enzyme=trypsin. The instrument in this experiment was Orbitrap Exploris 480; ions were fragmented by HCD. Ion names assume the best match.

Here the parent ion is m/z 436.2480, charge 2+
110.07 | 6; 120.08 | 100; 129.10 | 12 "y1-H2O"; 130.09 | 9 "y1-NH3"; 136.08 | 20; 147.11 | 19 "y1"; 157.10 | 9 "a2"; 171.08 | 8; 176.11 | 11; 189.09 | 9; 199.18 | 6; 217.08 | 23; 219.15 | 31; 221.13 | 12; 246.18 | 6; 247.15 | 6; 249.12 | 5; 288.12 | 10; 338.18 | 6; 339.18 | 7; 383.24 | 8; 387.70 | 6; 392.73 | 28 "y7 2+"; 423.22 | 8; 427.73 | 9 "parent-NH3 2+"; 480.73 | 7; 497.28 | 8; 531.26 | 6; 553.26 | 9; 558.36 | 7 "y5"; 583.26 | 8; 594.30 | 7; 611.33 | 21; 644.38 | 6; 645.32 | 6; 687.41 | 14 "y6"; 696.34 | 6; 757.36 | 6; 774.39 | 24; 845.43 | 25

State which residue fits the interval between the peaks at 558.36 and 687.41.
The spacing of 129.05 matches glutamate (E), whose residue mass is 129.04.

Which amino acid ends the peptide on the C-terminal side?
K (lysine).

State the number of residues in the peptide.
Number of residues: 8.

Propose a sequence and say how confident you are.
- SPEANIIK: confident
Looks chimeric with: VFTDAYNNHVK, charge 3, m/z 436.55; its peaks: 246.18 y2, 247.15 b2, 383.24 y3, 497.28 y4, 611.33 y5, 774.39 y6, 845.43 y7